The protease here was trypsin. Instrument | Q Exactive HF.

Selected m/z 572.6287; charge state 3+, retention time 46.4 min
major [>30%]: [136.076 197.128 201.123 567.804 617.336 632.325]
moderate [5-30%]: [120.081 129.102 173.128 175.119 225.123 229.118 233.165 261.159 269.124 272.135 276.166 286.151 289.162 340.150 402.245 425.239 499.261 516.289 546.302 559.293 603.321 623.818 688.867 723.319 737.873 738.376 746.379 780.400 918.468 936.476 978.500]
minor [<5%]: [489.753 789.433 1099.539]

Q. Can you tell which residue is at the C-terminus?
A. The residue is arginine (R).

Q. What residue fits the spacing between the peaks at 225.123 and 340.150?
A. Observed 115.027, residue mass 115.027, matched to aspartate (D).

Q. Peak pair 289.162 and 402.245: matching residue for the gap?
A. That is a gap of 113.083, so it matches leucine or isoleucine (L/I) (residue mass 113.084).

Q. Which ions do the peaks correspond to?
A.
632.325 → y10^2
197.128 → a2
567.804 → y9^2
136.076 → imm Y
201.123 → internal LD-CO
617.336 → y5
688.867 → y11^2
746.379 → y12^2
516.289 → y4
623.818 → y10-NH3^2
225.123 → b2
978.500 → y8
175.119 → y1
738.376 → b6
340.150 → b3
402.245 → y3
737.873 → y12-NH3^2
780.400 → y6
936.476 → b8
286.151 → internal ER
289.162 → y2
918.468 → b8-H2O
559.293 → y9-NH3^2
229.118 → internal LD
272.135 → y2-NH3
499.261 → y4-NH3
489.753 → y8^2
1099.539 → b9

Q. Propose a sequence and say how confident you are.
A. (pyro)-QLDIERPTYTNLNR
How sure: almost certain